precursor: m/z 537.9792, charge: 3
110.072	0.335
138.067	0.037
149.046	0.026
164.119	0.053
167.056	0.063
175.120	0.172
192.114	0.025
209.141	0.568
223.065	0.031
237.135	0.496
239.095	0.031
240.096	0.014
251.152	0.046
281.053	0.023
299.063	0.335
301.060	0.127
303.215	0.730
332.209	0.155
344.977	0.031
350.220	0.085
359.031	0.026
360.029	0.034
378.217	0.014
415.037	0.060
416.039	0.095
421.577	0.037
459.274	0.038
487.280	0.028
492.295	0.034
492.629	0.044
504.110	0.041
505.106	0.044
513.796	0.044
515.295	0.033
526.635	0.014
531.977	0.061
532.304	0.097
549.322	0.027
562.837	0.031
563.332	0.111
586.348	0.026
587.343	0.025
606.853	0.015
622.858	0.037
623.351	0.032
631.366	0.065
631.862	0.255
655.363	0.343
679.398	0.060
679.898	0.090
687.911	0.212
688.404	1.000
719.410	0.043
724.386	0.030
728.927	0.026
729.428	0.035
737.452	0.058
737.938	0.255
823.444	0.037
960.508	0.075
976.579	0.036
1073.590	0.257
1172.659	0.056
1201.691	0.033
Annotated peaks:
ion	m/z
y1+	175.120
y2+	303.215
y4+	515.295
y8++	513.796
y9++	563.332
y10++	631.862
y10+++	421.577
y11++	688.404
y11+++	459.274
y12++	737.938
y12+++	492.295
b2+	237.135
b3+	350.220
b4+	487.280
b5+	586.348
b9++	549.322
b11++	655.363
b12++	719.410
y10-NH3++	623.351
y12-NH3++	729.428
b3-H2O+	332.209
a2+	209.141
parent-H2O+++	531.977
parent-NH3+++	532.304
internal LH	251.152
H immonium	110.072
y12+++ isotope	492.629
Rank 1: HVLHVQLNRPN(deam)KR
Conf.: very strong
Chemical formula: C70H118N26O18 | Precursor mass error: +2.5 ppm | Cleavages seen: 8 of 12

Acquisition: Sample origin: Homo sapiens. Protein digestion was performed with trypsin. Fragmentation was carried out by HCD.